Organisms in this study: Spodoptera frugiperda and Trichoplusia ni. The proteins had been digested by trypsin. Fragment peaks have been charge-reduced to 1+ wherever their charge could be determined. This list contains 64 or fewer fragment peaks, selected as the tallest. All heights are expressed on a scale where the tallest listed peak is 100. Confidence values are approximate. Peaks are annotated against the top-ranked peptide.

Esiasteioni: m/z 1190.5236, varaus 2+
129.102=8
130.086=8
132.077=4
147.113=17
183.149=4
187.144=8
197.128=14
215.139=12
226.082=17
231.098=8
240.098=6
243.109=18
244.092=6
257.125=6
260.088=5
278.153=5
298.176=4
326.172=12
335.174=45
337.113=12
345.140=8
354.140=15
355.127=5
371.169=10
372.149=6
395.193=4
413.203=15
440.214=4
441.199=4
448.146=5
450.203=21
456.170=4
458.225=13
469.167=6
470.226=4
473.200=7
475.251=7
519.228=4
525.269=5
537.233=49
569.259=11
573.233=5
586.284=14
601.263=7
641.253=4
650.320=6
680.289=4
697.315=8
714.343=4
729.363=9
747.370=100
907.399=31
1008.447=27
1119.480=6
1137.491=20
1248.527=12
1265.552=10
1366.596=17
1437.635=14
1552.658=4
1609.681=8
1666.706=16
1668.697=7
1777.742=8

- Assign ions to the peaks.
  147.113 is y1 +K | 278.153 is y2 +M | 335.174 is y3 +G | 450.203 is y4 +D | 537.233 is y5 +S | 650.320 is y6 +L | 747.370 is y7 +P | 907.399 is y8 +C[+57.0215] | 1008.447 is y9 +T | 1137.491 is y10 +E | 1265.552 is y11 +Q | 1366.596 is y12 +T | 1437.635 is y13 +A | 1552.658 is y14 +D | 1609.681 is y15 +G | 1666.706 is y16 +G | 215.139 is b2 +LT | 458.225 is b4 +EN | 586.284 is b5 +Q | 714.343 is b6 +Q | 129.102 is y1-H2O | 130.086 is y1-NH3 | 519.228 is y5-H2O | 729.363 is y7-H2O | 1119.480 is y10-H2O | 1248.527 is y11-NH3 | 1777.742 is y17-NH3 | 197.128 is b2-H2O | 326.172 is b3-H2O | 440.214 is b4-H2O | 441.199 is b4-NH3 | 569.259 is b5-NH3 | 697.315 is b6-NH3 | 187.144 is a2 | 226.082 is internal-EN-H2O | 231.098 is internal-TE | 243.109 is internal-NQ | 244.092 is internal-EN | 257.125 is internal-QQ | 260.088 is internal-SDG | 298.176 is internal-PLS | 345.140 is internal-TEN | 354.140 is internal-ENQ-H2O | 371.169 is internal-NQQ | 372.149 is internal-ENQ | 413.203 is internal-PLSD | 470.226 is internal-PLSDG | 473.200 is internal-TENQ | 601.263 is internal-PLSDGM

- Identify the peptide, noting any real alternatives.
  LTENQQGGDATQETC[+57.0215]PLSDGMK - 0.99